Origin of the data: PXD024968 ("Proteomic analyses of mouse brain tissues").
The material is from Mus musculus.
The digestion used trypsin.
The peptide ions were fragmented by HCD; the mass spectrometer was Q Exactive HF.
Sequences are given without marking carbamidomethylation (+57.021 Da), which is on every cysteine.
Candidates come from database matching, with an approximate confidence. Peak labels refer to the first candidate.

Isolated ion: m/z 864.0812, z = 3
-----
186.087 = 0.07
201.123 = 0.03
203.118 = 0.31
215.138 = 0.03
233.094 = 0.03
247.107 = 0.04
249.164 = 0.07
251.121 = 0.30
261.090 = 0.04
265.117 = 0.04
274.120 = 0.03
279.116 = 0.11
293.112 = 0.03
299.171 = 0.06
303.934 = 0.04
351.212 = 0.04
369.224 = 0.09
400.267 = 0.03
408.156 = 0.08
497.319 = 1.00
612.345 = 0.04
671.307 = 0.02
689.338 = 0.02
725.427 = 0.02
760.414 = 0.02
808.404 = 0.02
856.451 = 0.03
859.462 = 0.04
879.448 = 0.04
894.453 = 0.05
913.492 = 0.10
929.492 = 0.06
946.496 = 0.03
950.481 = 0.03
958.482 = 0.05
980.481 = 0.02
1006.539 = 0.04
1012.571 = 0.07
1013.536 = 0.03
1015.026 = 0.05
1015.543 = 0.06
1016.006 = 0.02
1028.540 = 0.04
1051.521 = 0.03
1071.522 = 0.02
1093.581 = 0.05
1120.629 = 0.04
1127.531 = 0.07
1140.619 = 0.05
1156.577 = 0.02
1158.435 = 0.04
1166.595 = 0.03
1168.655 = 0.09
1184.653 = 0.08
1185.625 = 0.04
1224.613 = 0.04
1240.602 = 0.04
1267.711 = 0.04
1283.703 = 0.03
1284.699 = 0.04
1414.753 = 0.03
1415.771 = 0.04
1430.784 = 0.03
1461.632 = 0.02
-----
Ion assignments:
y3 +PRK	400.27
y4 +P	497.32
y4^2	249.16
y5 +D	612.35
y6 +L	725.43
y8 +GM[Oxidation]	929.49
y9 +V	1028.54
y11 +GV	1184.65
y12 +V	1283.70
y13 +F	1430.78
y20^2	1156.58
b2 +FM	279.12
b3 +E	408.16
a2	251.12
LT internal	215.14
ME-CO internal	233.09
ME internal	261.09
EY-CO internal	265.12
EY internal	293.11
PPR internal	351.21
y12 iso1	1284.70
Sequence: FMEYEMDLTFVGVVGM[Oxidation]LDPPRK [possible, 50%]; FMEYEM[Oxidation]DLTFVGVVGMLDPPRK [possible, 50%]
Protein match: Sarcoplasmic/endoplasmic reticulum calcium ATPase 1 (Atp2a1, Q8R429); Species: Mus musculus; Measured neutral mass: 2589.222 Da